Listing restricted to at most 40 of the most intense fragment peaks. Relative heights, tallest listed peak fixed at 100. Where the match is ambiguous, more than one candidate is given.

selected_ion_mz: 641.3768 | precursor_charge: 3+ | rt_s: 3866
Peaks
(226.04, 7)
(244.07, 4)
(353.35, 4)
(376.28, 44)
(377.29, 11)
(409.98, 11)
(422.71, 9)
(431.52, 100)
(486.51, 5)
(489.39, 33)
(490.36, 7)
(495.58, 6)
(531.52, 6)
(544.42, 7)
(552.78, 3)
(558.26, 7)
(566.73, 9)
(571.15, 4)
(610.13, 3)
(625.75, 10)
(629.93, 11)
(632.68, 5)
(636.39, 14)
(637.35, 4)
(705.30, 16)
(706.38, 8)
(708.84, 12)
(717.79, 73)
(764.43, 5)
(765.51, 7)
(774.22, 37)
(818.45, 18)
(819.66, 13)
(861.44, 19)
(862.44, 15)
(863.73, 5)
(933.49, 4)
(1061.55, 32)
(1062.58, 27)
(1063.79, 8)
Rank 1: (tmt)-SQLFIDQPQFLK(tmt)
Confidence: almost certain, 99%
PTMs: a TMT 6/10/11-plex tag on the N-terminus and a TMT 6/10/11-plex tag on K12; Elemental formula: C85[13C]8H146N18[15N]2O23; Theoretical neutral mass: 1921.1079 Da; Bond coverage: 9 of 11; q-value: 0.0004; Protein: Teneurin-3 (TENM3, Q9P273); Protein positions: 406-417
Peaks accounted for:
- 376.28: y1
- 489.39: y2
- 636.39: y3
- 764.43: y4
- 861.44: y5
- 431.52: y5^2
- 552.78: y7^2
- 558.26: b3
- 705.30: b4
- 818.45: b5
- 409.98: b5^2
- 933.49: b6
- 1061.55: b7
- 531.52: b7^2
- 717.79: b10^2
- 774.22: b11^2
- 708.84: b10-H2O^2 or b10-NH3^2
- 377.29: y1 isotope
- 490.36: y2 isotope
- 637.35: y3 isotope
- 706.38: b4 isotope
- 1062.58: b7 isotope

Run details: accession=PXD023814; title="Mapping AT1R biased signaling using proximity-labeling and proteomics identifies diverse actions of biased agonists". The biological source of the sample is Homo sapiens. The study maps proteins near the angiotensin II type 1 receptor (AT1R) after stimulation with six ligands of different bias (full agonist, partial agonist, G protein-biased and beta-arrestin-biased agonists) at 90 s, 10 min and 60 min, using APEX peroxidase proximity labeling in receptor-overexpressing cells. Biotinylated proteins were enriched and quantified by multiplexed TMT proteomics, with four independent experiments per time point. Sample details: material: cells (streptavidin-enriched proximity-labeled proteins); genotype: doxycycline-inducible AT1R-APEX overexpression; extract: biotin-streptavidin enrichment; method: TMT multiplexed labeling, Orbitrap. The enzyme used for digestion was trypsin. The peptide ions were fragmented by CID. Fragments were measured at unit resolution, so match them within 0.5 m/z.